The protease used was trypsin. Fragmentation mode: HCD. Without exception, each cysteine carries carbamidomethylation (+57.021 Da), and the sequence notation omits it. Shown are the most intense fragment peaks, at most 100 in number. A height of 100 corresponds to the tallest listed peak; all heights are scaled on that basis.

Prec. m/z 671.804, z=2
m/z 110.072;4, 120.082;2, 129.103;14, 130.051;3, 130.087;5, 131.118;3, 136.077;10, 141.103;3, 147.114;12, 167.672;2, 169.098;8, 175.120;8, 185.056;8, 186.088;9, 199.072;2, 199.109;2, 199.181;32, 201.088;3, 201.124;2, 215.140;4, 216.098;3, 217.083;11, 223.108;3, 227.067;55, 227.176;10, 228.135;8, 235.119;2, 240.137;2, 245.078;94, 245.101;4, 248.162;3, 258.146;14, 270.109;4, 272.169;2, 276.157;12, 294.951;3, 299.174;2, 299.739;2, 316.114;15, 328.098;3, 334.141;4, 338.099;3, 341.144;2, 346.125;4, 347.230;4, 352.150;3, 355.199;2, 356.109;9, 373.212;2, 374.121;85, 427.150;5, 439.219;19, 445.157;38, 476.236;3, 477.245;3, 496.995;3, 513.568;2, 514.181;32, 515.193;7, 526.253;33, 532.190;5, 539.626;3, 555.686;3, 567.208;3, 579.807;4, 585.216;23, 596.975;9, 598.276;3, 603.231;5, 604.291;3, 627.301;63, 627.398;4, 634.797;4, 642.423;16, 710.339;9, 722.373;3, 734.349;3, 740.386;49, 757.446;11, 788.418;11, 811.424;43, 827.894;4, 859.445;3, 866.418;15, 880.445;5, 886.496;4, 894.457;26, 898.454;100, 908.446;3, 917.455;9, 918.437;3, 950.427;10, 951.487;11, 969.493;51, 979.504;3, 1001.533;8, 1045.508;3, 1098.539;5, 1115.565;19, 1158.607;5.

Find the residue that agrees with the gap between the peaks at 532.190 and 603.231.
A difference of 71.041 is observed; it matches alanine (A), residue mass 71.037.

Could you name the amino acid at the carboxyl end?
Lysine, written K.

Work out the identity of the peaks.
129.103 y1-H2O; 130.051 b1; 130.087 y1-NH3; 136.077 Y immonium; 147.114 y1; 201.088 EA internal; 215.140 IT internal; 217.083 a2; 227.067 b2-H2O; 245.078 b2; 258.146 y2-H2O; 276.157 y2; 316.114 DEA internal; 334.141 TSY-H2O internal; 346.125 a3; 352.150 TSY internal; 356.109 b3-H2O; 373.212 SAIT internal; 374.121 b3; 427.150 b4-H2O; 439.219 y3; 445.157 b4; 514.181 b5-H2O; 526.253 y4; 532.190 b5; 585.216 b6-H2O; 598.276 y11-H2O^2+; 603.231 b6; 627.301 y5; 722.373 y6-H2O; 740.386 y6; 811.424 y7; 880.445 y8-H2O; 898.454 y8; 951.487 y9-H2O; 969.493 y9; 1098.539 y10

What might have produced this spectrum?
(ac)-SDEASAITSYEK
Probability: 0.99

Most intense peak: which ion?
You are looking at y8 at m/z 898.454, which corresponds to the last 8 residues (SAITSYEK), charge 1+.

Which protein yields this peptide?
Protein FAM199X (FAM199X, Q6PEV8), residues 2 to 13.